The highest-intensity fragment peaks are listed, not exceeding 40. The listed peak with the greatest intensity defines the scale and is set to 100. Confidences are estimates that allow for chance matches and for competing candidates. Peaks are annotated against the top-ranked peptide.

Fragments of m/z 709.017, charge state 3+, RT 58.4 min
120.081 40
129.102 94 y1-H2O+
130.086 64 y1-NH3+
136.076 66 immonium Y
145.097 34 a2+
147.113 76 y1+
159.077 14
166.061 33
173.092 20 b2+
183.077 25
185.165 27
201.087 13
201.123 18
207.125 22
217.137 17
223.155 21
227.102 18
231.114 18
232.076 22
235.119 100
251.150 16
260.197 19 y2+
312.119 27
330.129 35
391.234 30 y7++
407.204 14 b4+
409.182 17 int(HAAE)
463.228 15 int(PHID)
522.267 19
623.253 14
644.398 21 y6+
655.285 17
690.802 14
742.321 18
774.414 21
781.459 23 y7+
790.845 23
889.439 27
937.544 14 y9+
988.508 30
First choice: TAPHIDC(cam)YETGVHAAELLK 0.90
Mods: carbamidomethylation on C7
Molecular formula: C93H145N25O30S
Theoretical neutral mass: 2124.0310 Da
Matched intensity: 44%
Cleavages seen: 7 of 18
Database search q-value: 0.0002
Organism: Treponema denticola

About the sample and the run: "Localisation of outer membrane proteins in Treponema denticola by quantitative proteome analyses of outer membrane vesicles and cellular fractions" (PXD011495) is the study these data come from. organism=Treponema denticola ATCC 35405. Digested with trypsin. The spectra were recorded on Q Exactive.